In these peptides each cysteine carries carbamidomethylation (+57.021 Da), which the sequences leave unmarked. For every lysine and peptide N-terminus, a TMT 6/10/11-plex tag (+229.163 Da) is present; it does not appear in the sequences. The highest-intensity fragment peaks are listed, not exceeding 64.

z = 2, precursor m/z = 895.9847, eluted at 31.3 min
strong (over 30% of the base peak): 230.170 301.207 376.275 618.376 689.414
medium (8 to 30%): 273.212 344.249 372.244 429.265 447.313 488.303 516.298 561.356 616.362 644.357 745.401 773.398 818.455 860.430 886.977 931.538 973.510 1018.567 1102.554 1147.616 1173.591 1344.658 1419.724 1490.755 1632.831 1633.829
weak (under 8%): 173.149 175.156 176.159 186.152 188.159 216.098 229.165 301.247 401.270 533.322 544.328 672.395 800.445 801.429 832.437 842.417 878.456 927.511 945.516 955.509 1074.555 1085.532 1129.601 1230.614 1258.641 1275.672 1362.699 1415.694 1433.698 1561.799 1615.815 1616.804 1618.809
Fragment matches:
mz,ion
376.275,y1
447.313,y2
561.356,y3
618.376,y4
689.414,y5
818.455,y6
931.538,y7
1018.567,y8
1147.616,y9
1275.672,y10
1362.699,y11
1419.724,y12
1490.755,y13
301.207,b1
372.244,b2
429.265,b3
516.298,b4
644.357,b5
773.398,b6
860.430,b7
973.510,b8
1102.554,b9
1173.591,b10
1230.614,b11
1344.658,b12
1415.694,b13
544.328,y3-NH3
800.445,y6-H2O
801.429,y6-NH3
1129.601,y9-H2O
1258.641,y10-NH3
842.417,b7-H2O
955.509,b8-H2O
1085.532,b9-NH3
273.212,a1
344.249,a2
401.270,a3
488.303,a4
616.362,a5
745.401,a6
832.437,a7
945.516,a8
1074.555,a9
886.977,p-H2O²⁺
216.098,int SQ
230.170,tag ion
Best hit: AAGSQESLEAGNAK [very strong, 99%]
Modified residues: only the fixed ones
Elemental formula: C69[13C]8H129N19[15N]2O27
Precursor error: -1.5 ppm
Cleavages seen: 13 of 13
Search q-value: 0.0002
Source protein: Sister chromatid cohesion protein PDS5 homolog A (Pds5a, Q6A026)
Residues: 1297-1310
Measured neutral mass: 1789.955 Da
Order not fixed by the main ion series: none

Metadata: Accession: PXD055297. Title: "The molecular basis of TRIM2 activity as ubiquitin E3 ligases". The study covers Homo sapiens and Mus musculus. Sample details: method: TMT isobaric labelling, high pH reversed-phase fractionation, nanoLC-MS/MS DDA; fraction: fraction 7. Proteins were proteolysed with trypsin. Spectra were acquired by HCD fragmentation.